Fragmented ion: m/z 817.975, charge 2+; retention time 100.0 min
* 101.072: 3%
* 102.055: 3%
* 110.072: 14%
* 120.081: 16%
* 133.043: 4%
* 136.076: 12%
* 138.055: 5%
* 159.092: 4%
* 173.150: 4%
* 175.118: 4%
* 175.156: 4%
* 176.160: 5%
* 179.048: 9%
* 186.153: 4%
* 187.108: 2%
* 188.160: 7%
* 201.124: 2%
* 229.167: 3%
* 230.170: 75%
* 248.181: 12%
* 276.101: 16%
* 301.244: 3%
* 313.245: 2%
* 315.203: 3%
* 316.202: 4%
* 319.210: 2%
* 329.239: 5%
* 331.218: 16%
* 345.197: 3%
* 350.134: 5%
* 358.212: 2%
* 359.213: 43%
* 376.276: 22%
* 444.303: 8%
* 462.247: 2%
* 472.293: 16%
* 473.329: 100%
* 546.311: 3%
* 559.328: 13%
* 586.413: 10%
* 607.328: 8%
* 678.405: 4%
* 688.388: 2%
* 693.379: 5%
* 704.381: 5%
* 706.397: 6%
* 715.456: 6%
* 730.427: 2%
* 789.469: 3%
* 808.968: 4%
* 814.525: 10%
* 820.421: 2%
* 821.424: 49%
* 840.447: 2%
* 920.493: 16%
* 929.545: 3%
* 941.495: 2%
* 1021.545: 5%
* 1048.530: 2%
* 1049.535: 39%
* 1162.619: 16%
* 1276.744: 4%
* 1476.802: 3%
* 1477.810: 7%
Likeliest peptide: (tmt)-EISFDVEIPK(tmt) (99%)
Elemental formula: C70[13C]8H125N13[15N]2O22
Calculated monoisotopic mass: 1633.9333 Da
From protein: Inter-alpha-trypsin inhibitor heavy chain H1 (ITIH1, A0A8I3Q1V1)
Residues: 83-92
Organism: Canis lupus
Measured neutral mass: 1633.935 Da
Labelled peaks: 102.055 = imm E, 120.081 = imm F, 201.124 = internal-IS, 230.170 = intact tag, 331.218 = a1, 350.134 = internal-SFD, 359.213 = b1, 376.276 = y1, 444.303 = a2, 472.293 = b2, 473.329 = y2, 559.328 = b3, 586.413 = y3, 678.405 = a4, 688.388 = b4-H2O, 706.397 = b4, 715.456 = y4, 808.968 = p-H2O^2, 814.525 = y5, 821.424 = b5, 920.493 = b6, 929.545 = y6, 1021.545 = a7, 1049.535 = b7, 1162.619 = b8, 1276.744 = y9

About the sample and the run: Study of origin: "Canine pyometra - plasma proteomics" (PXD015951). Organism of origin: Canis lupus familiaris. Experimental condition: material: blood plasma. Proteolysis was carried out with trypsin. Acquisition was done on Q Exactive Plus.